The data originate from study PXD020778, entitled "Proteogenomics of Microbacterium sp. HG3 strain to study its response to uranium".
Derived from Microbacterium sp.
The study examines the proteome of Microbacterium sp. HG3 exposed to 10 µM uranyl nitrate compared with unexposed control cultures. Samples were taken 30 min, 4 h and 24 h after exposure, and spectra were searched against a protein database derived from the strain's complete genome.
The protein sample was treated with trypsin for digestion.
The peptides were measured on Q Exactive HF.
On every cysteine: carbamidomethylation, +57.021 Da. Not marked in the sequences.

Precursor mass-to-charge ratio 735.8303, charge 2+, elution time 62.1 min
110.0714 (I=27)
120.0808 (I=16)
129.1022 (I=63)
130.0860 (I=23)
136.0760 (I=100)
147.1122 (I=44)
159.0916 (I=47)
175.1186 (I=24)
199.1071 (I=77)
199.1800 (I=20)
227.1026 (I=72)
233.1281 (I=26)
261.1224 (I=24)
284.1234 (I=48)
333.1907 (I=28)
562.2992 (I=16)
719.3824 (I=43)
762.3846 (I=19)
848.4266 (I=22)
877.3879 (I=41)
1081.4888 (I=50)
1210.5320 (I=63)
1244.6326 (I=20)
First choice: YPEGFDAETGAWK [very strong]
Calculated mass: 1469.6463 Da
Precursor mass error: -0.2 ppm
Matched intensity: 76%
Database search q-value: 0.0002
Source protein: 30S ribosomal protein S1 (rpsA, A0ACD4B9M4)
Position in protein: 397-409
Measured neutral mass: 1469.646 Da
Fragment ions:
147.1122,y1
333.1907,y2
562.2992,y5
1081.4888,y10
1210.5320,y11
261.1224,b2
129.1022,y1-H2O
130.0860,y1-NH3
233.1281,a2
199.1071,internal-PE-CO
227.1026,internal-PE
284.1234,internal-PEG
120.0808,imm(F)
136.0760,imm(Y)
159.0916,imm(W)